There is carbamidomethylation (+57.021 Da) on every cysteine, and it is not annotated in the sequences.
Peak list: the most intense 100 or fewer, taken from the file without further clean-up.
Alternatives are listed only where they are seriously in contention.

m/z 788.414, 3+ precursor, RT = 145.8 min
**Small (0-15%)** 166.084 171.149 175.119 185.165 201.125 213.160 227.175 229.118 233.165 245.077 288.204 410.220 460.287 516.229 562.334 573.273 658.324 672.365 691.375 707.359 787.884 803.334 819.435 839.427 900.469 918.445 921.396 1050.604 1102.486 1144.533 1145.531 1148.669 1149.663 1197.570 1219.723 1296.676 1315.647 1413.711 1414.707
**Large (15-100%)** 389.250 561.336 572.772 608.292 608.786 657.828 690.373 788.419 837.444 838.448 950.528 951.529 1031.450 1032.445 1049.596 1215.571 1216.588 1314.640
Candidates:
  DEDDKTVLDLAVVLFETATLR, probability 0.99
Calculated mass: 2362.2268 Da | Cleavages seen: 14 of 20 | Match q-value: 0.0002 | Protein: Endoplasmin (Hsp90b1, G3HQM6) | Location: 704-724 | Organism: Cricetulus griseus | Measured neutral mass: 2362.220 Da
Interpreted peaks: 175.119 y1+; 185.165 internal VL-CO; 201.125 internal TV; 213.160 internal VL; 229.118 internal LD; 245.077 b2+; 288.204 y2+; 389.250 y3+; 410.220 y7-H2O++; 460.287 y4+; 516.229 b9++; 561.336 y5+; 562.334 y5+ M+1; 572.772 b10++; 573.273 b10++ M+1; 608.292 b11++; 657.828 b12++; 658.324 b12++ M+1; 672.365 y6-H2O+; 690.373 y6+; 691.375 y6+ M+1; 707.359 b13++; 788.419 prec+++; 803.334 b7+; 819.435 y7-H2O+; 837.444 y7+; 838.448 y7+ M+1; 950.528 y8+; 951.529 y8+ M+1; 1031.450 b9+; 1032.445 b9+ M+1; 1049.596 y9+; 1050.604 y9+ M+1; 1144.533 b10+; 1145.531 b10+ M+1; 1148.669 y10+; 1149.663 y10+ M+1; 1197.570 b11-H2O+; 1215.571 b11+; 1314.640 b12+; 1315.647 b12+ M+1; 1413.711 b13+; 1414.707 b13+ M+1

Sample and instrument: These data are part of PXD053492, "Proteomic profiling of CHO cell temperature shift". The sample material stems from Cricetulus griseus. Sample details: strain: CHO-K1 (monoclonal antibody producing); material: cells; medium: SFM-II; treatment: 37 °C (no shift). The peptides come from proteins digested with trypsin. The instrument was Orbitrap Eclipse, and the fragmentation method was HCD.